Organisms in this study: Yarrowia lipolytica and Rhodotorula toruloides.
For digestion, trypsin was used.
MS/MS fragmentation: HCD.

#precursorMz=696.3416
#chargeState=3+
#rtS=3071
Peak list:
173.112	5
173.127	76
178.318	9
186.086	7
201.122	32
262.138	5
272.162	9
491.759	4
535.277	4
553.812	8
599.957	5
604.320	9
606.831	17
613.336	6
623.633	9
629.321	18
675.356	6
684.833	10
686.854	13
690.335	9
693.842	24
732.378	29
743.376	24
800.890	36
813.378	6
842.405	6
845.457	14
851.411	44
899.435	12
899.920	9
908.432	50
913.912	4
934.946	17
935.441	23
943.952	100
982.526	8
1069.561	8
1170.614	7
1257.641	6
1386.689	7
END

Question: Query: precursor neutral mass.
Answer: A neutral mass of 2086.003 Da follows from (m/z − 1.00728) × 3.

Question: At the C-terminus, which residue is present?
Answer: R, arginine.

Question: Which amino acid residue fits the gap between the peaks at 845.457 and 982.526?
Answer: The residue matching the gap of 137.069 is histidine (H), residue mass 137.059.

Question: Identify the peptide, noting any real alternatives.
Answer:
1. SLANTDVESTSHLGAGGAFPR	99%

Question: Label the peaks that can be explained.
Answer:
604.320: y6
675.356: y7
732.378: y8
845.457: y9
982.526: y10
491.759: y10^2
1069.561: y11
535.277: y11^2
1170.614: y12
1257.641: y13
629.321: y13^2
1386.689: y14
693.842: y14^2
743.376: y15^2
800.890: y16^2
851.411: y17^2
943.952: y19^2
201.122: b2
272.162: b3
908.432: b19^2
684.833: y14-18^2
842.405: y17-18^2
934.946: y19-18^2
935.441: y19-17^2
813.378: b8-17
899.435: b19-18^2
899.920: b19-17^2
173.127: a2
690.335: precursor-18^3
186.086: int. AN

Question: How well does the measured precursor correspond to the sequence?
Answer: Compared with the calculated m/z (696.3433), the error amounts to -2.4 ppm.